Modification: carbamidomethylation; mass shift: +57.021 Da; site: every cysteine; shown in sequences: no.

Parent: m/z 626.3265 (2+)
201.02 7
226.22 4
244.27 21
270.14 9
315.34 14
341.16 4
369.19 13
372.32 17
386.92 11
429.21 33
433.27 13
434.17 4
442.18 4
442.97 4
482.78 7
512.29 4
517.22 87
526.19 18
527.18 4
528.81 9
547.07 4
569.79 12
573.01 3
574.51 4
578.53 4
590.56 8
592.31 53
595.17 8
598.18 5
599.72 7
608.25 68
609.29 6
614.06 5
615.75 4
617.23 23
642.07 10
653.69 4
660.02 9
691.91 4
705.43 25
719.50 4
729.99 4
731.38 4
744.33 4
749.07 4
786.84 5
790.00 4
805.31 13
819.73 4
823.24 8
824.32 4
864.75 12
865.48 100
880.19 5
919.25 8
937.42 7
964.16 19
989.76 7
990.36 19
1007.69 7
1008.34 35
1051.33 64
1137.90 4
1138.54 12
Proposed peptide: ISSVCLYGGAPK
Estimated confidence: secure, 99%
PTMs: only the fixed ones
Theoretical neutral mass: 1250.6329 Da
Mass error: +4.4 ppm
Intensity explained: 70%
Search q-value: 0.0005
Residues the ladder does not order: P11-K12
Marked peaks: {"b2": 201.02, "y2-H2O": 226.22, "y2": 244.27, "b3-H2O": 270.14, "y3": 315.34, "b4-H2O": 369.19, "y4": 372.32, "b4": 386.92, "y5": 429.21, "y8^2": 433.27, "y9^2": 482.78, "y10-H2O^2": 517.22, "y10^2": 526.19, "b5": 547.07, "y11^2": 569.79, "y6": 592.31, "prec-H2O^2": 617.23, "y7": 705.43, "b7-H2O": 805.31, "b7": 823.24, "b7 isotope": 824.32, "y8": 865.48, "b9": 937.42, "b10-H2O": 990.36, "b10": 1008.34, "y10": 1051.33, "y11": 1138.54}

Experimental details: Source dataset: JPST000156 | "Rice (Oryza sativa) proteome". Sampled organism(s): Oryza sativa. Experimental condition: material: undifferentiated cultured cells; extract: tryptic digest; fraction: IEF fraction 5. Digest: trypsin. Note that the instrument was LTQ Orbitrap. Fragment m/z values are accurate only to about 0.5.